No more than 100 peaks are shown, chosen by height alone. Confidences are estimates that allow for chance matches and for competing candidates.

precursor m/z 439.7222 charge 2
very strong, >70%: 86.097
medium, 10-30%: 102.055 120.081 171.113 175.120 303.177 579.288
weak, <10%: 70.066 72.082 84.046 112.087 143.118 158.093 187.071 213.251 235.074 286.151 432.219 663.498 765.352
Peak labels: 175.120 y1 +R, 303.177 y3 +AG, 432.219 y4 +E, 579.288 y5 +F, 765.352 y7 +GE, 171.113 b2 +LG, 158.093 y1-NH3, 286.151 y3-NH3, 143.118 a2, 187.071 int. GE, 84.046 imm(E-H2O), 86.097 imm(L/I), 102.055 imm(E), 112.087 imm(R-NH3), 120.081 imm(F)
Leading candidate: LGEFEAGR
Confidence: 99%
Modified residues: none; Monoisotopic mass: 877.4294 Da; Precursor error: +0.5 ppm; Backbone bonds with an ion: 6 of 7; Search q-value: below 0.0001; Measured neutral mass: 877.430 Da

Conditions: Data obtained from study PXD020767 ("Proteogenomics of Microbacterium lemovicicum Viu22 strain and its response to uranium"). The sample was sourced from Microbacterium sp. LEw-1055. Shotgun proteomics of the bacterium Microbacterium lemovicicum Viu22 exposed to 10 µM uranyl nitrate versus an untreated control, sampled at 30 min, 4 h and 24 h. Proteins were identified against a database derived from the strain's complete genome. Digestion enzyme: trypsin. MS/MS acquired on Q Exactive HF.